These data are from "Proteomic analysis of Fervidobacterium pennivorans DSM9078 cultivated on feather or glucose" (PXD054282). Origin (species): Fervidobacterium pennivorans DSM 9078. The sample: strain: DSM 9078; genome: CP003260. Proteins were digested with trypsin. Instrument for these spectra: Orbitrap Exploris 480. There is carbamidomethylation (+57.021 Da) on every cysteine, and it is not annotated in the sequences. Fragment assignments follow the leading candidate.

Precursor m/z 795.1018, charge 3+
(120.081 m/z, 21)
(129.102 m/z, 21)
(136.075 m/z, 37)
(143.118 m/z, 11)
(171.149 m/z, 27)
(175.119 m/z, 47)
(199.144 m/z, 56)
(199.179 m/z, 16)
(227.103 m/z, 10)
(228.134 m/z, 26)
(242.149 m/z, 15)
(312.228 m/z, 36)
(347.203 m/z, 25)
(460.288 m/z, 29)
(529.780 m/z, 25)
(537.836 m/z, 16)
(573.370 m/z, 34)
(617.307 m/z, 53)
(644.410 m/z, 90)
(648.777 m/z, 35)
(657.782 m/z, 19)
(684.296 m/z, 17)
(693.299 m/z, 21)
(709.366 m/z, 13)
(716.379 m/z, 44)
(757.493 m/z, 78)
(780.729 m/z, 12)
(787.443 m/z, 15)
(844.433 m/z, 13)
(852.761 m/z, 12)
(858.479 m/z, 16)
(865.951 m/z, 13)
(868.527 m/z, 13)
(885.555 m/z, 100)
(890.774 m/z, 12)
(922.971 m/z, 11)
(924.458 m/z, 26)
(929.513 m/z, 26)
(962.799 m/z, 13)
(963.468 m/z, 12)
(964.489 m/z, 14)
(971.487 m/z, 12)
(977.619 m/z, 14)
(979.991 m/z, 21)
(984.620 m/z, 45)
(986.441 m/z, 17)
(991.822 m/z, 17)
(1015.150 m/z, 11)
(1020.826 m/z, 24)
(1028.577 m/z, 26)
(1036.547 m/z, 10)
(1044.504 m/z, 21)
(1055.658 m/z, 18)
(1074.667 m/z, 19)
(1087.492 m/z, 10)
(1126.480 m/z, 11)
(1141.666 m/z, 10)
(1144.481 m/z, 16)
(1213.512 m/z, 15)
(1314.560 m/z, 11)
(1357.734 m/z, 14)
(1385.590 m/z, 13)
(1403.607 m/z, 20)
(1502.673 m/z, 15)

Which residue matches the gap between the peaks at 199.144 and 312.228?
Subtraction gives 113.084, which matches the residue mass of leucine or isoleucine (L/I) (113.084).

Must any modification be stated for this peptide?
No.

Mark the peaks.
175.119 y1; 787.443 y7; 858.479 y8; 929.513 y9; 1028.577 y10; 1141.666 y11; 1357.734 y13; 865.951 y18^2+; 922.971 y19^2+; 979.991 y20^2+; 1036.547 y21^2+; 199.144 b2; 312.228 b3; 971.487 y20-NH3^2+; 171.149 a2; 242.149 VAA internal

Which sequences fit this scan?
VVLINNGSASASEIVAAALKENGR
Confidence: 99%

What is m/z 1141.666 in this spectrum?
m/z 1141.666: y11, the last 11 residues (IVAAALKENGR), charge 1+.

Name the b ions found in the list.
b2 and b3.

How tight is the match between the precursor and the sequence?
By calculation the m/z is 795.1028, which means an error of -1.3 ppm.

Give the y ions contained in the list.
y1, y7, y8, y9, y10, y11, y13, y18, y19, y20 and y21.